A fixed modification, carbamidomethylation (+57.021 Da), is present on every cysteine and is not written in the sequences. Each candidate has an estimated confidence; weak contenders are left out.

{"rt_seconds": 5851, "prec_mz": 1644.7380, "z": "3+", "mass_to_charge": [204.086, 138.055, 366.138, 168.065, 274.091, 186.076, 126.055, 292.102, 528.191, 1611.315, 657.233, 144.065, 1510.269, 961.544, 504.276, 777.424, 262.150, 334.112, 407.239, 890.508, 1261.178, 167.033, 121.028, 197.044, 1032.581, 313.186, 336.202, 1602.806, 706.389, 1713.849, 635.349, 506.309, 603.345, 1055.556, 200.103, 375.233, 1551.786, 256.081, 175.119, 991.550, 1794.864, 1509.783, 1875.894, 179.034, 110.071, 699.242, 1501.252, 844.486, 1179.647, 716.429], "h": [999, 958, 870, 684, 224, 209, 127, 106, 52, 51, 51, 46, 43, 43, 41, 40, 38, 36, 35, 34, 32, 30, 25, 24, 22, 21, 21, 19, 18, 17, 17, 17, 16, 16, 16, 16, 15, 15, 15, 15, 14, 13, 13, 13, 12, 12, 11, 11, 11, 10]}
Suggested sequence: VVHAVEAALAAFNAQNN[Glycan:HexNAc4Hex5NeuAc1]GSYFQLVEISR
Confidence: fairly high, 90%
Modified residues: an N-glycan of composition HexNAc4Hex5NeuAc1 on N17
Elemental formula: C208H327N43O94
Calculated mass: 4931.2129 Da
Bond coverage: 18 of 27
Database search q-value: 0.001
Protein: Alpha-2-HS-glycoprotein (AHSG, A0A5F5Q0V8)
Observed mass: 4931.192 Da
Order not fixed by the main ion series: V1-H3, N13-Y20
Peak labels: 204.086 oxonium HexNAc | 138.055 oxonium HexNAc fragment | 366.138 oxonium HexHexNAc | 168.065 oxonium HexNAc-2H2O | 274.091 oxonium NeuAc-H2O | 186.076 oxonium HexNAc-H2O | 292.102 oxonium NeuAc | 528.191 oxonium Hex2HexNAc | 1611.315 Y1^2 | 657.233 oxonium HexHexNAcNeuAc | 144.065 oxonium HexNAc fragment | 961.544 b10 | 504.276 y4 | 777.424 b8 | 262.150 y2 | 407.239 b4 | 890.508 b9 | 1032.581 b11 | 336.202 b3 | 706.389 b7 | 635.349 b6 | 506.309 b5 | 603.345 y5 | 200.103 int AQ | 375.233 y3 | 175.119 y1 | 991.550 y8 | 1509.783 Y0^2 | 110.071 Imm-H | 844.486 y7 | 1179.647 b12 | 716.429 y6

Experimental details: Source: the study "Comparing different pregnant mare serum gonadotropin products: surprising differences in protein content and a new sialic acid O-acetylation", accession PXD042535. The sample is from Equus caballus. Sample details: material: pregnant mare serum gonadotropin product; product: company D. Proteins were proteolysed with trypsin. Spectra from Q Exactive.